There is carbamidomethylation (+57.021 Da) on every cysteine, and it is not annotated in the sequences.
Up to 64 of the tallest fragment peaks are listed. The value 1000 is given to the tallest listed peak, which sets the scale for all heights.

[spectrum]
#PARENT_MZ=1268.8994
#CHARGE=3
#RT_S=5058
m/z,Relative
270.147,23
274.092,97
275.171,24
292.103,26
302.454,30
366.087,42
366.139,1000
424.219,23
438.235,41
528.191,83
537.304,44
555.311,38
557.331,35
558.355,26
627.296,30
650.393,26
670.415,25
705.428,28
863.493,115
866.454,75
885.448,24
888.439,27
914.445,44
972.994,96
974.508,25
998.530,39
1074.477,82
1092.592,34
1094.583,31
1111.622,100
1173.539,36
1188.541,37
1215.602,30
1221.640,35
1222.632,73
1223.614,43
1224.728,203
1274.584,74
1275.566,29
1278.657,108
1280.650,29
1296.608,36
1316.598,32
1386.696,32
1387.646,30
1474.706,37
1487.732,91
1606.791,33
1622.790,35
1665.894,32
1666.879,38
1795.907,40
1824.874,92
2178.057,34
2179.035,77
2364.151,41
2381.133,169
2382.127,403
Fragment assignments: 627.296 y4, 914.445 y7 +GMV, 1274.584 y10 +SLC, 1387.646 y11 +L, 1474.706 y12 +S, 1316.598 y21^2+, 1074.477 b9, 1173.539 b10 +V
Ranked matches:
1) VKDMENLEDVFYQM(+15.99)IDESQSLSLCGMVWEHR (60%)
Neutral mass: 3803.676 Da

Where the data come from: Origin (species): Homo sapiens. Experimental condition: material: depleted plasma; treatment: adalimumab; clinical group: axial spondyloarthritis, non-responder. The protease here was trypsin. For these measurements the instrument was Q Exactive HF.